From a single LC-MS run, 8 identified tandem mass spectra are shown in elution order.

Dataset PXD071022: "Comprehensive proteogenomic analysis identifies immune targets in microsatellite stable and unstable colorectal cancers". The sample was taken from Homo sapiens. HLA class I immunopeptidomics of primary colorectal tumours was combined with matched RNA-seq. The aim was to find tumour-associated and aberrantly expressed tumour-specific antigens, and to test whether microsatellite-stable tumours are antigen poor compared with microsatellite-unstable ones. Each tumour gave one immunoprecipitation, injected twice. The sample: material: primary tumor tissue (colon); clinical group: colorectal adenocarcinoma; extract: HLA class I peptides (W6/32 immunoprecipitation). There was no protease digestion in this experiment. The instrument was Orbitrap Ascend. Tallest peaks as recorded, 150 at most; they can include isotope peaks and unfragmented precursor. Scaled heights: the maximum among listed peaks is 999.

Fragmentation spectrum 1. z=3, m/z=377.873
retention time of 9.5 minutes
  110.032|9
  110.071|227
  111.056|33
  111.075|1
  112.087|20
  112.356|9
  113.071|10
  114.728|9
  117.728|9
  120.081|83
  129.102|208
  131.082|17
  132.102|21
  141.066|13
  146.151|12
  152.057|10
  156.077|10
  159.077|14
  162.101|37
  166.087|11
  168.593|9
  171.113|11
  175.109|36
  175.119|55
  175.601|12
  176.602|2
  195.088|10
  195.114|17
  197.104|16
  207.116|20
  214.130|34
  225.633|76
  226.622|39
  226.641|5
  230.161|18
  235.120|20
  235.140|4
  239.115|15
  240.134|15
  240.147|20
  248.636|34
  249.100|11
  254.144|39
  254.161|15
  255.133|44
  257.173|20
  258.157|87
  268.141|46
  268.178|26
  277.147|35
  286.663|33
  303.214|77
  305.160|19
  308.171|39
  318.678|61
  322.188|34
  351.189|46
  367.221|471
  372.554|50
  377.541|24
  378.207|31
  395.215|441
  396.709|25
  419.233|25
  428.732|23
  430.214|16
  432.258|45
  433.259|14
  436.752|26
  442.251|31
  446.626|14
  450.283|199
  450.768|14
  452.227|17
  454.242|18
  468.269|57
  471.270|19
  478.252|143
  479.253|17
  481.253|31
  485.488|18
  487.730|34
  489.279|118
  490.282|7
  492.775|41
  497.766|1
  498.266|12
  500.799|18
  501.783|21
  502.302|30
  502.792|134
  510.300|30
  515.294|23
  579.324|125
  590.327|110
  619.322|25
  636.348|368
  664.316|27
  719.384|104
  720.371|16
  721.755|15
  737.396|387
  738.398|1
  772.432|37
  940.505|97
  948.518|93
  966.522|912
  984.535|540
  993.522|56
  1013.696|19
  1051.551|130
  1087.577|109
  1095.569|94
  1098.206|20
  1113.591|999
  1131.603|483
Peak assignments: 166.087 y1 +F, 322.188 y2 +R, 450.283 y3 +K, 579.324 y4 +E, 636.348 y5 +G, 318.678 y5++, 737.396 y6 +T, 258.157 b2 +RT, 395.215 b3 +H, 248.636 b4++ +T, 277.147 b5++ +G, 966.522 b8 +EKR, 305.160 y2-NH3, 619.322 y5-NH3, 719.384 y6-H2O, 720.371 y6-NH3, 240.147 b2-H2O, 478.252 b4-H2O, 268.141 b5-H2O++, 664.316 b6-H2O, 396.709 b7-H2O++, 948.518 b8-H2O, 230.161 a2, 367.221 a3, 1131.603 p, 131.082 internal-TG-CO, 141.066 internal-TG-H2O, 159.077 internal-TG, 239.115 internal-TH, 471.270 internal-GEKR, 110.071 imm H, 112.087 imm R-NH3, 120.081 imm F, 111.075 imm H 13C, 479.253 b4-H2O 13C, 738.398 y6 13C
Interpretation: RTHTGEKRF 0.99

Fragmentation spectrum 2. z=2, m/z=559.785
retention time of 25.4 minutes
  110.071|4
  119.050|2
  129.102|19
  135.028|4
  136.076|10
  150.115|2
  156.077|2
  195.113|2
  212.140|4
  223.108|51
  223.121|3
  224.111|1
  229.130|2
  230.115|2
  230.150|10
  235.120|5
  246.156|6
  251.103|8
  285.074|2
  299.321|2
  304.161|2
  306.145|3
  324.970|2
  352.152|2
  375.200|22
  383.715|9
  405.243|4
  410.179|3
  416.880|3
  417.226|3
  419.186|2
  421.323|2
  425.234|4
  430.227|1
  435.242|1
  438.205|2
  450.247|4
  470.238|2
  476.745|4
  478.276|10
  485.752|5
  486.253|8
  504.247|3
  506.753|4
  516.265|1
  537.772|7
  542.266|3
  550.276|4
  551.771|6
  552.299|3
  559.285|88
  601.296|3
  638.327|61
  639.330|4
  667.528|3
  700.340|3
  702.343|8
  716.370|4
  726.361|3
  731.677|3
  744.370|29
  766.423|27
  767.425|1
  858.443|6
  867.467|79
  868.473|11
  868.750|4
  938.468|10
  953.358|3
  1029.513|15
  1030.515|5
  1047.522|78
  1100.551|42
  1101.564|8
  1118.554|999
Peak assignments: 246.156 y2 +RA, 375.200 y3 +E, 504.247 y4 +E, 601.296 y5 +P, 702.343 y6 +T, 858.443 y7 +R, 417.226 b3 +YPR, 744.370 b6 +TPE, 1029.513 b8 +ER, 229.130 y2-NH3, 938.468 y8-NH3, 726.361 b6-H2O, 506.753 b8-NH3++, 716.370 a6, 1118.554 p, 136.076 imm Y, 1030.515 b8 13C
Interpretation: YPRTPEERA 0.90

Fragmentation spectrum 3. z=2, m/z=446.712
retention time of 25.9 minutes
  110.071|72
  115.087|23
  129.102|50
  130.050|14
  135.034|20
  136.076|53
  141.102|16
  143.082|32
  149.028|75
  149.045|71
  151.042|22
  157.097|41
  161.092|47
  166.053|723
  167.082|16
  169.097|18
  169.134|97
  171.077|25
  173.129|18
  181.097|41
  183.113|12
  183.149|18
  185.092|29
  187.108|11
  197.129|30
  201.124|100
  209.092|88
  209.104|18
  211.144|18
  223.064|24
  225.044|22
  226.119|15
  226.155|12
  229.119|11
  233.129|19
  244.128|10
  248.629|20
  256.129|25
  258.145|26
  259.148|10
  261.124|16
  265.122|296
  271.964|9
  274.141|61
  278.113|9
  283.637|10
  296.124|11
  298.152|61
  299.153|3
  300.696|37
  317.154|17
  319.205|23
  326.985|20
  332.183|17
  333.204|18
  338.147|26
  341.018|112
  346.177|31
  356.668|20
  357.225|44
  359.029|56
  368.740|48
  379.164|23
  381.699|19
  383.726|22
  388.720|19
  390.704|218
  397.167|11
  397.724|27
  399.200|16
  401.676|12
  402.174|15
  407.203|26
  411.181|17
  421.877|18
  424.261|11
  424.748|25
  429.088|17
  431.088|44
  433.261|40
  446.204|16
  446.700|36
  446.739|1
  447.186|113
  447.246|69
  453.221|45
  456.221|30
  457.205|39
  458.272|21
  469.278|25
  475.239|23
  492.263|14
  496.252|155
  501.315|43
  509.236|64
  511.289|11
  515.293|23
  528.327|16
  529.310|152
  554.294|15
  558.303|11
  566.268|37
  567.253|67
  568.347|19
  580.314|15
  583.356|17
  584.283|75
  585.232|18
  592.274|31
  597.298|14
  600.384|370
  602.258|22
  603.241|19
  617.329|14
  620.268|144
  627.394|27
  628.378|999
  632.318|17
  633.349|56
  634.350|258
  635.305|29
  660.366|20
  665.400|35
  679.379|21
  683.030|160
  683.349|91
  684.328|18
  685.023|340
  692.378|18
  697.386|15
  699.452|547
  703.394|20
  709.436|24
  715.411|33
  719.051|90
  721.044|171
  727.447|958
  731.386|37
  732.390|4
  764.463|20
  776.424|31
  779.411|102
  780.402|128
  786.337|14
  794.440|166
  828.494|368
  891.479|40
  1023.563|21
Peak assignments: 161.092 y2 +AA, 298.152 y3 +H, 399.200 y4 +T, 496.252 y5 +P, 248.629 y5++, 597.298 y6 +T, 684.328 y7 +S, 209.092 b2 +(-17.03)-QP, 296.124 b3 +S, 143.082 y2-H2O, 278.113 b3-H2O, 379.164 b4-H2O, 786.337 b8-NH3, 181.097 a2, 110.071 imm H, 299.153 y3 13C
Interpretation: (-17.03)-QPSTPTHAA 0.90

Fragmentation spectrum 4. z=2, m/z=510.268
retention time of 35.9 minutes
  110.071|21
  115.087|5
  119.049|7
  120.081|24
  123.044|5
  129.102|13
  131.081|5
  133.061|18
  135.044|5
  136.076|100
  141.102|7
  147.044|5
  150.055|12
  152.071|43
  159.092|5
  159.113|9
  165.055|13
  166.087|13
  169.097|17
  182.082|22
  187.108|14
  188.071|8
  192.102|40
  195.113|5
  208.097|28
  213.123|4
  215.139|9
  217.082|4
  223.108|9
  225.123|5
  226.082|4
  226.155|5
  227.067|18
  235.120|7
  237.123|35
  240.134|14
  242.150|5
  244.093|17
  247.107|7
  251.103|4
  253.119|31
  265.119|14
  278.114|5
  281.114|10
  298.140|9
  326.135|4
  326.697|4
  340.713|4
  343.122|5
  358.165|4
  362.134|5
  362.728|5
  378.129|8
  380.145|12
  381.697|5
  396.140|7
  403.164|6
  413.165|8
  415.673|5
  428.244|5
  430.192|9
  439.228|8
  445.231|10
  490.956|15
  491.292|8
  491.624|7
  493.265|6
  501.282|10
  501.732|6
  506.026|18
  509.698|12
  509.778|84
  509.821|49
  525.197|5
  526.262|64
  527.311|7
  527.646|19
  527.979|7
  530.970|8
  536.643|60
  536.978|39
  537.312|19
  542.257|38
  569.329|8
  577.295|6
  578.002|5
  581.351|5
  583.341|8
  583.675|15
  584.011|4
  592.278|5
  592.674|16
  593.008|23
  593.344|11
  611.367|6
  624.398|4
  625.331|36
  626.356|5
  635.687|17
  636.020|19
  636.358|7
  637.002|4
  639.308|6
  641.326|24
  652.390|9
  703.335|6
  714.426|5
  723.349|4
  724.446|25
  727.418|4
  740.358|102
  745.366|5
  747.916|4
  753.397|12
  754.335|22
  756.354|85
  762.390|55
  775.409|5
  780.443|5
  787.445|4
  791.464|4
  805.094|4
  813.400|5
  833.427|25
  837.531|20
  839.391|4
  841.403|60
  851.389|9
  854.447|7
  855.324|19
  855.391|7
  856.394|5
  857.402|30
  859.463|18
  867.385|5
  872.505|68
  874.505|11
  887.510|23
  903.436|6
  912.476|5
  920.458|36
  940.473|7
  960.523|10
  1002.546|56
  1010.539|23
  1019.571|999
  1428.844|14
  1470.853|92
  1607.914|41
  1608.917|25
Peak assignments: 166.087 y1 +F, 762.390 y6, 381.697 y6++, 833.427 y7 +A, 920.458 y8 +S, 187.108 b2 +VS, 753.397 b7, 854.447 b8 +T, 745.366 y6-NH3, 903.436 y8-NH3, 169.097 b2-H2O, 240.134 b3-H2O, 159.113 a2, 120.081 imm F
Interpretation: VSAPRNQTF 0.90

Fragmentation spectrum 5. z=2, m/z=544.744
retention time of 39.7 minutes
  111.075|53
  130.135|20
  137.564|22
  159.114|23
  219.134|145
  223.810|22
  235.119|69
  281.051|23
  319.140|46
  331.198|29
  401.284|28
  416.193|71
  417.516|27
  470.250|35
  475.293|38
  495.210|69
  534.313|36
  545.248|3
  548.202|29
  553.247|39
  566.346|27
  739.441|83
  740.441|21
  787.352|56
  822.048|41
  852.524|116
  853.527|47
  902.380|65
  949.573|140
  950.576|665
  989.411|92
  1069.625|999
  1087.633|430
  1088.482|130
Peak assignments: 319.140 y2 +HY, 416.193 y3 +P, 553.247 y4 +H, 787.352 y6 +FS, 902.380 y7 +D, 989.411 y8 +S, 495.210 y8++, 159.114 a2, 1088.482 p
Interpretation: VSDFSHPHY 0.90

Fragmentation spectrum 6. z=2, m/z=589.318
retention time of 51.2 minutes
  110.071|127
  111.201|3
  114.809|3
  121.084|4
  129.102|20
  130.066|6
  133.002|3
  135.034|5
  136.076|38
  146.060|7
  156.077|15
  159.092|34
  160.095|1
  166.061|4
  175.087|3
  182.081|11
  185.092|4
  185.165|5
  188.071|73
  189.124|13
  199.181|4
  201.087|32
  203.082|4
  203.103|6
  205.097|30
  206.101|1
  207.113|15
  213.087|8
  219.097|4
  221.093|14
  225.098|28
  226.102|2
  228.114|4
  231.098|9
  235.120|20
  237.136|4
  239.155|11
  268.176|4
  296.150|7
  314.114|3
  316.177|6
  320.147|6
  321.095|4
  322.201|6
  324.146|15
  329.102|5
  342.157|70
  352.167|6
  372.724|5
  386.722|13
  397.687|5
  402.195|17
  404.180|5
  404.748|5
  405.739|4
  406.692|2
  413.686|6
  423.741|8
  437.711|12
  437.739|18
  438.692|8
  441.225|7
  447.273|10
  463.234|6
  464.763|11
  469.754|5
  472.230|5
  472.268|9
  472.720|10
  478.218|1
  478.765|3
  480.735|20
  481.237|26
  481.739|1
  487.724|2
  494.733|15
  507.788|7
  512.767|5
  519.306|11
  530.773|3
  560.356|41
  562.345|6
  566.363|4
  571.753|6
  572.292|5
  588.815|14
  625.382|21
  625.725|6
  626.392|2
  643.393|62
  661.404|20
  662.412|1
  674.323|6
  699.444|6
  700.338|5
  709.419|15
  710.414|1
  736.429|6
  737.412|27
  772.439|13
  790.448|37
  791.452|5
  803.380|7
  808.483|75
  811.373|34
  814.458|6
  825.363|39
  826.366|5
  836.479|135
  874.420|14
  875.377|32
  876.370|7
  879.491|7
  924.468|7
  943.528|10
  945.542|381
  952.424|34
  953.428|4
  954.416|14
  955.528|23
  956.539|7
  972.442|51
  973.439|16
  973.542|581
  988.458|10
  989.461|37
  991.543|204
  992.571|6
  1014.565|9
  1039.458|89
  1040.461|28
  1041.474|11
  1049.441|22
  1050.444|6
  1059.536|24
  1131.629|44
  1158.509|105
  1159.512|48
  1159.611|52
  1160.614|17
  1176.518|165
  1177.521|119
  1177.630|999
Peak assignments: 205.097 y1 +W, 342.157 y2 +H, 441.225 y3 +V, 943.528 y7, 472.268 y7++, 1014.565 y8 +A, 507.788 y8++, 519.306 b4, 737.412 b6 +AF, 836.479 b7 +V, 973.542 b8 +H, 324.146 y2-H2O, 955.528 b8-H2O, 207.113 a2, 709.419 a6, 808.483 a7, 945.542 a8, 1177.630 p, 110.071 imm H, 136.076 imm Y, 159.092 imm W, 160.095 imm W 13C, 206.101 y1 13C, 956.539 b8-H2O 13C
Interpretation: YAKRAFVHW 0.99

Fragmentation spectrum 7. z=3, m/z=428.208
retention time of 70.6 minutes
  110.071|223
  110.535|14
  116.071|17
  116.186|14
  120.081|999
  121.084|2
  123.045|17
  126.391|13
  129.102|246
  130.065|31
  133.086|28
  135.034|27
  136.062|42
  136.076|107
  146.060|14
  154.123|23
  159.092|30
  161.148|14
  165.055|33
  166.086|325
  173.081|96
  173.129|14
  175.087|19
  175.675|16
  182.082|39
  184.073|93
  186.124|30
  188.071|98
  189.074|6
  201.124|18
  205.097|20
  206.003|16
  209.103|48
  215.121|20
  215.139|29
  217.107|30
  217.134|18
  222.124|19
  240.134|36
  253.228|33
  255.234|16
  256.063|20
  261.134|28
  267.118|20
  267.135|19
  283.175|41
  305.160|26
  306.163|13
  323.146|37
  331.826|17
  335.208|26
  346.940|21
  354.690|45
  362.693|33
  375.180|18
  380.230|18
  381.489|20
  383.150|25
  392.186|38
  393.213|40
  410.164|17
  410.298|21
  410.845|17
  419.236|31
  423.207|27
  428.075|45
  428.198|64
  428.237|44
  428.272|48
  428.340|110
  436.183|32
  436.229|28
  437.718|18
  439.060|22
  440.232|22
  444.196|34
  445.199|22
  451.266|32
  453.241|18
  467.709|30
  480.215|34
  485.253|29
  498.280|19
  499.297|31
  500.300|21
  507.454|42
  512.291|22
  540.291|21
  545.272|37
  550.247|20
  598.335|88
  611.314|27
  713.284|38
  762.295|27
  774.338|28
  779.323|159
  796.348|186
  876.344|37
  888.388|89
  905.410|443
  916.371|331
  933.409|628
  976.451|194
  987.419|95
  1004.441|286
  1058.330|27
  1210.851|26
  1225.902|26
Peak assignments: 166.086 y1 +F, 423.207 b3 +KYM, 796.348 b6 +QMN, 933.409 b7 +H, 1004.441 b8 +A, 779.323 b6-NH3, 987.419 b8-NH3, 905.410 a7, 976.451 a8, 209.103 internal-HA, 323.146 internal-NHA, 383.150 internal-MNH, 436.229 internal-NHAL, 110.071 imm H, 120.081 imm F, 136.076 imm Y, 121.084 imm F 13C
Interpretation: KYMQMNHALF 0.95

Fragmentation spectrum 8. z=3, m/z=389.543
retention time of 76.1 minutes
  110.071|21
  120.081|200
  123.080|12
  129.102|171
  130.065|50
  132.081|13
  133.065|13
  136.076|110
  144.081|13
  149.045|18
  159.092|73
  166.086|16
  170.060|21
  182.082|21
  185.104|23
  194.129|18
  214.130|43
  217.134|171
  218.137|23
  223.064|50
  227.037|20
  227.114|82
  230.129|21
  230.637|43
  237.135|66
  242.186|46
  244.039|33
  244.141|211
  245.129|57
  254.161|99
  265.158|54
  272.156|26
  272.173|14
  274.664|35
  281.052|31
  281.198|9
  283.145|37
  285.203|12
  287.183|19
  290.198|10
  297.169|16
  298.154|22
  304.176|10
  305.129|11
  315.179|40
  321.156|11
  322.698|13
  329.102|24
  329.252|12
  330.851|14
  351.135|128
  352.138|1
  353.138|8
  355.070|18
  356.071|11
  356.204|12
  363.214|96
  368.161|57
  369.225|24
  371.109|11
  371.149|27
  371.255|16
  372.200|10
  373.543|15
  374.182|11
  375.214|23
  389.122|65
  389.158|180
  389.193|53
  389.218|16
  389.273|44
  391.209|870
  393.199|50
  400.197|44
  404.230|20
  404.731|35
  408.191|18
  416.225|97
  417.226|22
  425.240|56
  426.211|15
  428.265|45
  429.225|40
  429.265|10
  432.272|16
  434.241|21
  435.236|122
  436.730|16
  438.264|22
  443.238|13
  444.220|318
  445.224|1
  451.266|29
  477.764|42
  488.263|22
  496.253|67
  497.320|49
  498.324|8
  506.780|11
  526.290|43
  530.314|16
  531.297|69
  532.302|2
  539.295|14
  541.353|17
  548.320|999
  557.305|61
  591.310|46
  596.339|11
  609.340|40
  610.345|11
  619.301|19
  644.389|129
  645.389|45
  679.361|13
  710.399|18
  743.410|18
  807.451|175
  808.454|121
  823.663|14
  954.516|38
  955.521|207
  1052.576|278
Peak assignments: 451.266 y3 +RYI, 548.320 y4 +P, 274.664 y4++, 679.361 y5 +M, 244.141 b2 +SR, 391.209 b3 +F, 488.263 b4 +P, 619.301 b5 +M, 436.730 b7++ +PR, 434.241 y3-NH3, 531.297 y4-NH3, 227.114 b2-NH3, 374.182 b3-NH3, 363.214 a3, 591.310 a5, 217.134 internal-FP-CO, 245.129 internal-FP, 254.161 internal-PR, 304.176 internal-RF, 417.226 internal-PRY, 120.081 imm F, 136.076 imm Y, 218.137 internal-FP-CO 13C, 532.302 y4-NH3 13C
Interpretation: SRFPMPRYI 0.99
Looks chimeric with: LPFYFKRPP [z=3] - 369.225 y3, 497.320 y4, 644.389 y5, 807.451 y6, 954.516 y7